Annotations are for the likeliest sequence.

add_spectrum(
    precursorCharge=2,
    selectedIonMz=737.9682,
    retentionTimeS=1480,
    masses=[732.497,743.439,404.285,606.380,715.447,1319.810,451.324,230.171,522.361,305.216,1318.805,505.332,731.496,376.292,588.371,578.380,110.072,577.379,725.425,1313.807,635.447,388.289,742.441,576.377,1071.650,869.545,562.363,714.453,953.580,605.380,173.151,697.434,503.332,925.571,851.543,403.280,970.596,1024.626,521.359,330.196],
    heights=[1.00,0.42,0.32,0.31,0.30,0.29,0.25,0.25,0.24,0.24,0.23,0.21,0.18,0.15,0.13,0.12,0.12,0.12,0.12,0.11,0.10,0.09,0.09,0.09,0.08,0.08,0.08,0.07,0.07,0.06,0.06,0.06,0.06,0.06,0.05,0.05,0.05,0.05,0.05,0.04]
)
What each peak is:
mz,ion
732.50,y(4)
743.44,b(4)
404.29,b(1)
606.38,b(3)
715.45,a(4)
451.32,y(1)
522.36,y(2)
305.22,whole tag
505.33,b(2)
376.29,a(1)
588.37,b(3)-18
578.38,a(3)
110.07,immonium H
725.43,b(4)-18
635.45,y(3)
1071.65,y(7)
869.55,y(5)
953.58,b(6)
970.60,y(6)
1024.63,b(7)
Potential peptides:
- (tmtpro)-VTTHPLAK(tmtpro) - 0.99
Mods: a TMTpro tag on the N-terminus and a TMTpro tag on K8; Intensity explained: 68%; Backbone bonds with an ion: 7 of 7; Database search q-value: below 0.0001; Protein: Parkinson disease protein 7 homolog (Park7, Q99LX0); Protein positions: 123-130; Species: Mus musculus; Precursor neutral mass: 1473.922 Da; Order not shown by the fragments: none

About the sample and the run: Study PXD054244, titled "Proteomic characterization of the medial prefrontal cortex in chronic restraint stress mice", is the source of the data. The sample analysed here came from Mus musculus. Sample details: material: medial prefrontal cortex. Enzyme: trypsin. Instrument for these spectra: Orbitrap Fusion Lumos.